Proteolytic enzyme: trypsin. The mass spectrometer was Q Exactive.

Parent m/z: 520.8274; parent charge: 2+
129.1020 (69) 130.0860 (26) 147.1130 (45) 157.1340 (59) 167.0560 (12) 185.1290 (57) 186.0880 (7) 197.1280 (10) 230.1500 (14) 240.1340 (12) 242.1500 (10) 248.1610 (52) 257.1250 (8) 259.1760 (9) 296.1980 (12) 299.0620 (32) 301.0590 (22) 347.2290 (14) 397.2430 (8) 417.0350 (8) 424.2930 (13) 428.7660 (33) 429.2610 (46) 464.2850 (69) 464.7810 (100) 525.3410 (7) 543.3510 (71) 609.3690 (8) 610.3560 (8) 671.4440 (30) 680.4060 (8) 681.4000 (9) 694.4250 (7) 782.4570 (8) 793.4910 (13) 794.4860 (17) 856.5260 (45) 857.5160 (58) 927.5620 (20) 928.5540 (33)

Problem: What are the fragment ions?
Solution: 129.1020 (y1-H2O), 130.0860 (y1-NH3), 147.1130 (y1), 157.1340 (a2), 185.1290 (b2), 186.0880 (GQ internal), 197.1280 (PV internal), 230.1500 (y2-H2O), 242.1500 (b3), 248.1610 (y2), 257.1250 (AGQ internal), 296.1980 (PVV internal), 347.2290 (y3), 397.2430 (PVVT internal), 424.2930 (KPVV internal), 428.7660 (y8^2), 464.2850 (y9^2), 525.3410 (y5-H2O), 543.3510 (y5), 671.4440 (y6), 694.4250 (b7), 793.4910 (b8), 856.5260 (y8), 927.5620 (y9)

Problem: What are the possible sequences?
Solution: IAGQKPVVTK, 0.99